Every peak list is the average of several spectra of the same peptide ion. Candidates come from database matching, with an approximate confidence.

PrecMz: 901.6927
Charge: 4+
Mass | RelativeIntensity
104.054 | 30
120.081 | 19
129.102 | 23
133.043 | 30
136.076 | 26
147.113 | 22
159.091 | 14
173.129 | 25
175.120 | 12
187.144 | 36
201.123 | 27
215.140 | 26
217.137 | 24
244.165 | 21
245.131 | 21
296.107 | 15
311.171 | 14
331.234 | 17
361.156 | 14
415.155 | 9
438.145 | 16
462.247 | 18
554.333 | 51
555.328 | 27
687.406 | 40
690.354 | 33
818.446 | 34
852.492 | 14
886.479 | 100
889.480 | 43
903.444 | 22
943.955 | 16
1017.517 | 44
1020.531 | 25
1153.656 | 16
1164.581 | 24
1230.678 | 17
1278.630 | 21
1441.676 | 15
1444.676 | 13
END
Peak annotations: 147.11 y1, 331.23 y3, 687.41 y7, 818.45 y8, 889.48 y9, 1020.53 y10, 943.96 b17(2+), 129.10 y1-H2O, 415.16 int. ANND, 104.05 M immonium, 159.09 W immonium
Top hit: DKM(+15.99)DAWLSGPNAN(+0.98)KIEVVIANNDAMAMGAVEALK (prob. 0.25); or DKM(+15.99)DAWLSGPN(+0.98)ANKIEVVIANNDAMAMGAVEALK (prob. 0.25); or other (prob. 0.50)

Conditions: The sample originates from Escherichia coli. Tandem mass spectra were obtained by HCD.